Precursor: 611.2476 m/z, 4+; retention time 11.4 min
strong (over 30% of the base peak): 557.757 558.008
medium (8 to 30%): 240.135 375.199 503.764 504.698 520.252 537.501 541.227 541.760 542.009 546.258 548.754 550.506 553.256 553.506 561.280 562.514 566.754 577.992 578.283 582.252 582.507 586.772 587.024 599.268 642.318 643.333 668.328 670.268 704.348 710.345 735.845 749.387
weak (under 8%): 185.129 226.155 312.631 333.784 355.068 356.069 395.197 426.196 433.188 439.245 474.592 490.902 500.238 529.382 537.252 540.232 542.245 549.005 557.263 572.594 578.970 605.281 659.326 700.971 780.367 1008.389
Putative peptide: EGKEDEAS(+79.97)T(+79.97)DVDEKPKETM(+15.99)K
Posterior probability: 90%
Calculated monoisotopic mass: 2440.9594 Da
Backbone bonds with an ion: 6 of 19
Protein match: Monocarboxylate transporter 1 (Slc16a1, P53986)
Protein positions: 454-473
Assigned peaks: y3 (395.197); y6 (749.387); y6^2+ (375.199); y7^2+ (439.245); y8^2+ (503.764); y9^2+ (561.280); y11^2+ (668.328); y11-H2O^2+ (659.326); b4-H2O (426.196); b5-H2O (541.227); b6-H2O (670.268)

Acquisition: Species: Mus musculus. Sample conditions: strain: C57; material: sensorimotor cortex homogenate; treatment: monomeric alpha-synuclein (control); time: 3 months post-injection; extract: phosphopeptide enrichment (PolyMAC). Digestion enzyme: trypsin. Instrument = Orbitrap Fusion Lumos; fragmentation = HCD.